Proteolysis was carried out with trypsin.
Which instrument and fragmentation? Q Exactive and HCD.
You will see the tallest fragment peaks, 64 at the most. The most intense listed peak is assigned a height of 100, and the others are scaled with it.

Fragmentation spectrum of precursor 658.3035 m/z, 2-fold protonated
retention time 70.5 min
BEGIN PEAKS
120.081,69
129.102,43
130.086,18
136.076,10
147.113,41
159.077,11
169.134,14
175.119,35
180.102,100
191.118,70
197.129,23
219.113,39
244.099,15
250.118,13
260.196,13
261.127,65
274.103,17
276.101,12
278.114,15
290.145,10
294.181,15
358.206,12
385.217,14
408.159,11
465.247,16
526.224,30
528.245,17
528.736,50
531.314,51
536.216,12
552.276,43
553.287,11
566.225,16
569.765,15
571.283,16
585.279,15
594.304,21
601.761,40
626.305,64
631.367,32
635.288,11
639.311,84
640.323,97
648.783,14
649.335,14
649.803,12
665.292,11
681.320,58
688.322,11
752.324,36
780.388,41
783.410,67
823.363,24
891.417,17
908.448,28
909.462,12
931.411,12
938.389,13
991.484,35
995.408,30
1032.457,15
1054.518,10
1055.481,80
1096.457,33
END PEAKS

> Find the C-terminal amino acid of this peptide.
Lysine (K).

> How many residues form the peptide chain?
The peptide has 11 residues.

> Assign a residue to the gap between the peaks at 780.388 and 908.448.
That is a gap of 128.060, so it matches glutamine (Q) (residue mass 128.059).

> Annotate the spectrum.
1055.481 is y9, 120.081 is imm(F), 261.127 is b2, 626.305 is p-CH4SO++, 681.320 is y6, 552.276 is y5, 129.102 is y1-H2O, 147.113 is y1, 780.388 is y7, 601.761 is y10++, 991.484 is y9-CH4SO, 908.448 is y8, 197.129 is b2-CH4SO, 130.086 is y1-NH3, 891.417 is y8-NH3, 528.245 is y9++, 274.103 is internal ESG, 465.247 is y4, 569.765 is y10-CH4SO++, 294.181 is y2, 536.216 is b4, 635.288 is b5, 408.159 is b3

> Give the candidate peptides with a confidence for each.
- LM[Oxidation]M[Oxidation]QVESGNFK [99%]

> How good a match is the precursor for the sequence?
Compared with the calculated m/z (658.3047), the error amounts to -1.8 ppm.

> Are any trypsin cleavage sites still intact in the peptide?
Missed cleavages: none.